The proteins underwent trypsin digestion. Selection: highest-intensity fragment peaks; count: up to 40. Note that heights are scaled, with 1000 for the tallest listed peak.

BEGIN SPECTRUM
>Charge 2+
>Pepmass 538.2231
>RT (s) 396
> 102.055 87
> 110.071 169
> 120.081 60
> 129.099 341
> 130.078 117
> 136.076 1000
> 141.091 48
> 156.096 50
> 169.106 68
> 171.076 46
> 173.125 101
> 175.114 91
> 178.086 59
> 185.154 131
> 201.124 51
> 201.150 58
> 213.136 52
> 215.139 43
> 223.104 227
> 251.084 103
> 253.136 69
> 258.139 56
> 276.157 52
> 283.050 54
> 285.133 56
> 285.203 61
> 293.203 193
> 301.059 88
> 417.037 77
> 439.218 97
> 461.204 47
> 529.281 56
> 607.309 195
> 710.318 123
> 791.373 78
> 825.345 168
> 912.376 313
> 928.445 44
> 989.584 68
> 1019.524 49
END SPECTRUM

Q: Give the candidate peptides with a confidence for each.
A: YSDCPAYEK
Match confidence: 0.99

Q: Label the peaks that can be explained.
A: 276.157 y2 | 439.218 y3 | 607.309 y5 | 710.318 y6 | 825.345 y7 | 912.376 y8 | 461.204 int PAYE | 102.055 immonium E | 136.076 immonium Y

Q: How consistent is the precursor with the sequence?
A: The error is -1.1 ppm, given a calculated m/z of 538.2237.

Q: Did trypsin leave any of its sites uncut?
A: The peptide contains none.

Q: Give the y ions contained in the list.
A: y2, y3, y5, y6, y7 and y8.